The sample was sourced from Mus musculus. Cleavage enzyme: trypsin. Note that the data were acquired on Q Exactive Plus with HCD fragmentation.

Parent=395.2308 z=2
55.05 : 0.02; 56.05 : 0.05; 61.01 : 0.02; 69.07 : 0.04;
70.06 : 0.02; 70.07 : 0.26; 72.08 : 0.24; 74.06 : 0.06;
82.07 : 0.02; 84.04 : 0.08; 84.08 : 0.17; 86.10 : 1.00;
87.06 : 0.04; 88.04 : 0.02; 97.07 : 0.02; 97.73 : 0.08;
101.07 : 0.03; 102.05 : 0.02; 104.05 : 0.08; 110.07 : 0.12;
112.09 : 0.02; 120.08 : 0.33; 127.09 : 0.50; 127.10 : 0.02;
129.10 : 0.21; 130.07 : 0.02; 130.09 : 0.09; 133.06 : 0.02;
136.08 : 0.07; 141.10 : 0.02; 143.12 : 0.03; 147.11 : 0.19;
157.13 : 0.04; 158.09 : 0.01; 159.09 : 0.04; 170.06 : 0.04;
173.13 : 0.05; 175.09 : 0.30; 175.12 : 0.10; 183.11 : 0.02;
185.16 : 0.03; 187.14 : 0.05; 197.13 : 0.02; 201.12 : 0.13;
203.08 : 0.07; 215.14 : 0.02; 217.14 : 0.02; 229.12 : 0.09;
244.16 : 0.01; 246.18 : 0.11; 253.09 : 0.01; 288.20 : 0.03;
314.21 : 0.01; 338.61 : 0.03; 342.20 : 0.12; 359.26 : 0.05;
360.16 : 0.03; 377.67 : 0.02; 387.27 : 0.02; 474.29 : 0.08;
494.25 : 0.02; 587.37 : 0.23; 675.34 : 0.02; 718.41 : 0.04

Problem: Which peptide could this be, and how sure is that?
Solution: AMLDIVK [99%]

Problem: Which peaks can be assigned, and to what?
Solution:
immonium V	72.08
immonium K-NH3	84.08
immonium L/I	86.10
immonium D	88.04
immonium M	104.05
y1-H2O	129.10
y1-NH3	130.09
y1	147.11
a2	175.09
int. LD-CO	201.12
b2	203.08
int. LD	229.12
y2	246.18
int. LDI	342.20
y3	359.26
int. MLD	360.16
y4	474.29
y5	587.37
y6	718.41

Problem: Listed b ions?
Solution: b2.

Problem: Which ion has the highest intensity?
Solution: m/z 86.10: immonium L/I, the immonium ion of leucine or isoleucine.